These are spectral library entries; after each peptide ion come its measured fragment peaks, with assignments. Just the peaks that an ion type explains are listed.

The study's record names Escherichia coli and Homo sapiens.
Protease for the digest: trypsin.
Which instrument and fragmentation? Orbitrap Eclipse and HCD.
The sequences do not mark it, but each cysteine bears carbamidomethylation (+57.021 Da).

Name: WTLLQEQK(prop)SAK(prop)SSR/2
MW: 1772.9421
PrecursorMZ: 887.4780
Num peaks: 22
159.092 32 imm W
175.119 21 y1
242.150 13 internal LQ
260.139 13 a2
262.151 14 y2
270.124 67 b2-H2O
288.134 30 b2
349.183 44 y3
383.208 71 b3-H2O
401.218 20 b3
514.303 11 b4
533.305 23 y4
604.341 24 y5
691.373 59 y6
875.493 47 y7
986.524 12 y8-NH3
1003.552 61 y8
1132.594 97 y9
1243.632 22 y10-NH3
1260.652 100 y10
1373.734 44 y11
1486.818 23 y12
Confidence: 0.90